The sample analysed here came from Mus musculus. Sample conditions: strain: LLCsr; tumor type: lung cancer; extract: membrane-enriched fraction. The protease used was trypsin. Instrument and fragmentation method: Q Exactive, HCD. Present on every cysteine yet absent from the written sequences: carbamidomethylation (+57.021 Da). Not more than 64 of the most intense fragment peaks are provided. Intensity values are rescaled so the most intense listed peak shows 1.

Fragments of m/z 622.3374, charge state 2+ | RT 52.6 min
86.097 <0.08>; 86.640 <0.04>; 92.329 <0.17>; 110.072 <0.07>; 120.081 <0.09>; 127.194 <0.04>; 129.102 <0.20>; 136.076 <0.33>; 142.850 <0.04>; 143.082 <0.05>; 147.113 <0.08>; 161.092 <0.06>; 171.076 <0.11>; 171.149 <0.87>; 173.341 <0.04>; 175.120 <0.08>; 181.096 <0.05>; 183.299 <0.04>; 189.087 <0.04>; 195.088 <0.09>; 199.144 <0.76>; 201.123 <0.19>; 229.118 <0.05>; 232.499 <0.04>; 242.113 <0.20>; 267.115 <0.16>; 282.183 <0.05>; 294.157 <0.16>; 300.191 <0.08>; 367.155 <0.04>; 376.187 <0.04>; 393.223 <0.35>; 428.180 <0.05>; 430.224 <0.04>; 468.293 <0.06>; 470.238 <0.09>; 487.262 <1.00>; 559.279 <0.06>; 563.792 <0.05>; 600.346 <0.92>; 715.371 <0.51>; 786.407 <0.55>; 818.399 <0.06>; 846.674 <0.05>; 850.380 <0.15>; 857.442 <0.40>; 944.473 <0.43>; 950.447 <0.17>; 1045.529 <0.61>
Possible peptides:
* VVTSAADIPQSR	99%
Chemical formula: C52H90N16O19 | Calculated mass: 1242.6568 Da | Mass error: +2.8 ppm | Intensity explained: 70% | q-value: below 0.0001 | Source protein: Proline-rich protein 11 (Prr11, Q8BHE0) | Location: 44-55 | Organism: Mus musculus | Order not fixed by the main ion series: P9-S11
Peak annotations: y1 = 175.120; y4 = 487.262; y5 = 600.346; y6 = 715.371; y7 = 786.407; y8 = 857.442; y9 = 944.473; y10 = 1045.529; b2 = 199.144; b3 = 300.191; y4-17 = 470.238; y11-18^2+ = 563.792; b3-18 = 282.183; a2 = 171.149; AA internal = 143.082; TS-28 internal = 161.092; TS-18 internal = 171.076; TS internal = 189.087; VT internal = 201.123; DI internal = 229.118; immonium L/I = 86.097